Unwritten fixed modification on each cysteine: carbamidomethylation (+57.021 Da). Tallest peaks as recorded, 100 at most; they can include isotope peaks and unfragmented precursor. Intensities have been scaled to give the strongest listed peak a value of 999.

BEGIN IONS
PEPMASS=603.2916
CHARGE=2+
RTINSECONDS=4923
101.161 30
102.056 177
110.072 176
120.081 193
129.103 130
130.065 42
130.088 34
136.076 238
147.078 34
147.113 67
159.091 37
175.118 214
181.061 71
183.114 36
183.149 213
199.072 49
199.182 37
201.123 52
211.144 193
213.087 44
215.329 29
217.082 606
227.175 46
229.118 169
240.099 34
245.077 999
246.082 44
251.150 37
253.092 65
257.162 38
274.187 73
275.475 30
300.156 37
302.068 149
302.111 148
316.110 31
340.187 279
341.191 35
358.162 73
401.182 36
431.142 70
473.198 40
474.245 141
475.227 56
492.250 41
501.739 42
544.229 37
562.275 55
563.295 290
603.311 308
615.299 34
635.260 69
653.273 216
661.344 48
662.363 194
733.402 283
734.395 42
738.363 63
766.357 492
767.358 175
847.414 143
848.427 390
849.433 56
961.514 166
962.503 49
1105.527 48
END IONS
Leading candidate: DEIDAVAW[+31.9898]VR
Match probability: 90%
Modified residues: dioxidation on W8 | Molecular formula: C52H80N14O19 | Theoretical neutral mass: 1204.5724 Da | Matched intensity: 49% | Bonds covered: 8 of 9 | Precursor neutral mass: 1204.569 Da
Fragment ions: 102.056 [imm(E)] | 159.091 [imm(W)] | 175.118 [y1] | 201.123 [int. ID-CO] | 217.082 [a2] | 229.118 [int. ID] | 245.077 [b2] | 246.082 [b2 isotope] | 257.162 [y2-NH3] | 274.187 [y2] | 300.156 [int. IDA] | 358.162 [b3] | 474.245 [y3-H2O] | 475.227 [y3-NH3] | 492.250 [y3] | 544.229 [b5] | 563.295 [y4] | 662.363 [y5] | 733.402 [y6] | 848.427 [y7] | 849.433 [y7 isotope] | 961.514 [y8]

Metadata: The origin of the sample is Arabidopsis thaliana. Conditions of this sample: strain: Columbia-0; genotype: wild type. The digestion used trypsin. The mass spectrometer used was Q Exactive HF, with HCD as the fragmentation method.